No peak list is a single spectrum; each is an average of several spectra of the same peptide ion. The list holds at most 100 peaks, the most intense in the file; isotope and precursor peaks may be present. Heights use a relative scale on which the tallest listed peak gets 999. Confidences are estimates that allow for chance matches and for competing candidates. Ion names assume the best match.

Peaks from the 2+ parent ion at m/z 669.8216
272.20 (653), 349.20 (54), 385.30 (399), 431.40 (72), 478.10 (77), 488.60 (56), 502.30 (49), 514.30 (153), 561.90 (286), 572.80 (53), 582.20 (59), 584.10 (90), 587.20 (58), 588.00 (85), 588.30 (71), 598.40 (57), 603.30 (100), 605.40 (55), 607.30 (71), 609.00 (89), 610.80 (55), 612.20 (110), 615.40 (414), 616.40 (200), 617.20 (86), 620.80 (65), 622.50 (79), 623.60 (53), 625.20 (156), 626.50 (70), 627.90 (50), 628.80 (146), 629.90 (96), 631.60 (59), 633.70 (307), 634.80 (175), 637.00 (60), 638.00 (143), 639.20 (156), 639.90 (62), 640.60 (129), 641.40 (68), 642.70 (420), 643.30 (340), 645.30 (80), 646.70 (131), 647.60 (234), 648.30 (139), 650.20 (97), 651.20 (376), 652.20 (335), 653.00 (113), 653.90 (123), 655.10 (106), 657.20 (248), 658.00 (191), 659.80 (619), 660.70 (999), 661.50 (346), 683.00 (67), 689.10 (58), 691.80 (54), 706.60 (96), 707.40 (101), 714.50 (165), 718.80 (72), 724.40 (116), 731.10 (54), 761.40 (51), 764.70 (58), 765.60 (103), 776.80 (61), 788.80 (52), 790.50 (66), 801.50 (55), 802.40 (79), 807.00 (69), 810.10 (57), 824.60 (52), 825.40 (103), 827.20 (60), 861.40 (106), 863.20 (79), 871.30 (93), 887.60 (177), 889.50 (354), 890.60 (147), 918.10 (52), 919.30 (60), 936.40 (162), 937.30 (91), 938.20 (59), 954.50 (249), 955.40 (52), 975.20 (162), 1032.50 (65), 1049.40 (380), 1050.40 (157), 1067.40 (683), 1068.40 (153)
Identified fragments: 272.20 y2, 385.30 y3, 514.30 y4, 561.90 y9(2+), 598.40 y5-NH3, 607.30 b5-H2O, 615.40 y5, 616.40 y5 13C, 625.20 b5, 660.70 p-H2O(2+), 707.40 b6-NH3, 714.50 y6, 724.40 b6, 825.40 b7, 861.40 y7, 936.40 b8-H2O, 937.30 b8-H2O 13C, 954.50 b8, 955.40 b8 13C, 1067.40 b9, 1068.40 b9 13C
Possible peptides:
1) DTFNM(+15.99)VTEIPR: 99%

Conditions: The sample was sourced from Schizosaccharomyces pombe. Spectra were acquired by CID fragmentation. Fragment m/z values are accurate only to about 0.5.